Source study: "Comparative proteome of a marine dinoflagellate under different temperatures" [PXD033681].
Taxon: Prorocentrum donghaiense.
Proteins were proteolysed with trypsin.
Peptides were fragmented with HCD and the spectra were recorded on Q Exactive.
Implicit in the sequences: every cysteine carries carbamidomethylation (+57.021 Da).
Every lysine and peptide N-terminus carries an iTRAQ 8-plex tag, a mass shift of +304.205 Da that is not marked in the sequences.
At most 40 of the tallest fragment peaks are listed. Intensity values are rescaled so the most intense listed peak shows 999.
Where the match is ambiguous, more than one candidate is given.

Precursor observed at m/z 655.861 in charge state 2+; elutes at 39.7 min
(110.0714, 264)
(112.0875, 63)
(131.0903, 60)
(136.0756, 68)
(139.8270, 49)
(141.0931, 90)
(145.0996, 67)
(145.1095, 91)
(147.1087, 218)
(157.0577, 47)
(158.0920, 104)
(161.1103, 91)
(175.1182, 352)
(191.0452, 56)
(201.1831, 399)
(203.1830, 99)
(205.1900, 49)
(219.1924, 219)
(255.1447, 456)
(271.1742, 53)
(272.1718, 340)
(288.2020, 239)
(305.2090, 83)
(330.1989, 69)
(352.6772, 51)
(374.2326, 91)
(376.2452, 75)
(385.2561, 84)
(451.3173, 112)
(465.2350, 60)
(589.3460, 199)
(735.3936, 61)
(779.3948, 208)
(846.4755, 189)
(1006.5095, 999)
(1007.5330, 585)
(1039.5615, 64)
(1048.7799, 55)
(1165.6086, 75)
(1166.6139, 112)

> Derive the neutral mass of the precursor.
In daltons, 1309.707, from (m/z − 1.00728) × 2.

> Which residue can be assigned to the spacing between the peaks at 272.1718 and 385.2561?
The two peaks differ by 113.0843; this matches leucine or isoleucine (L/I), residue mass 113.0841.

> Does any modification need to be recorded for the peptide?
Negative.

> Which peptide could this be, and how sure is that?
CGSLGFLPR [0.99]

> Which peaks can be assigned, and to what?
112.0875: immonium R-NH3 | 158.0920: y1-NH3 | 175.1182: y1 | 255.1447: y2-NH3 | 272.1718: y2 | 385.2561: y3 | 465.2350: b1 | 589.3460: y5 | 779.3948: b5 | 846.4755: y8 | 1039.5615: b7

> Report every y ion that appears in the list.
y1, y2, y3, y5 and y8.

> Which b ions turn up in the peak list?
b1, b5 and b7.

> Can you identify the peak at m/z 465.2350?
What appears at m/z 465.2350 is b1, namely the first residue (C), charge 1+.